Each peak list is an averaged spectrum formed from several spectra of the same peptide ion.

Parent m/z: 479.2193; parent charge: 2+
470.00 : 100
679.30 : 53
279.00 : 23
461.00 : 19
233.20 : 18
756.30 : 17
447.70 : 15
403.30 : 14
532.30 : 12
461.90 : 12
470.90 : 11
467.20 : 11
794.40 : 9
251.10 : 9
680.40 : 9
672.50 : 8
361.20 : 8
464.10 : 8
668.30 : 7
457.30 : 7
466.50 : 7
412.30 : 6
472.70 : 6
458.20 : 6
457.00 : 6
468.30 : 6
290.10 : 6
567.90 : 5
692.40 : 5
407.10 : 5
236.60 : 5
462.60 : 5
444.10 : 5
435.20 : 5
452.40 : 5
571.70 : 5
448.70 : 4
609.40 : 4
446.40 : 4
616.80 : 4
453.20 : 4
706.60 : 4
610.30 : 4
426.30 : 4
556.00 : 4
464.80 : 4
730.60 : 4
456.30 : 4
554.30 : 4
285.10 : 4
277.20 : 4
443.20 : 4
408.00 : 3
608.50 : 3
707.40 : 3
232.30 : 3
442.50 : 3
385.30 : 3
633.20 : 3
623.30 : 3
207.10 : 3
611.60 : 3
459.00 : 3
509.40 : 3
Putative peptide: YDFEIDR
Confidence in the match: 0.98
Modifications: none; Calculated mass: 956.4240 Da; Matched intensity: 44%; Protein: Gamma tubulin complex adapter mto1 (mto1, O94488); Position in protein: 61-67; Stretches of unproven order: D6-R7
Matched peaks: 470.00 = precursor-H2O++; 679.30 = y5+; 279.00 = b2+; 403.30 = y3+; 532.30 = y4+; 794.40 = y6+; 251.10 = a2+; 680.40 = y5+ isotope; 668.30 = b5+; 290.10 = y2+; 426.30 = b3+

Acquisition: Sampled organism(s): Schizosaccharomyces pombe. The fragmentation method was CID. Fragment m/z values are accurate only to about 0.5.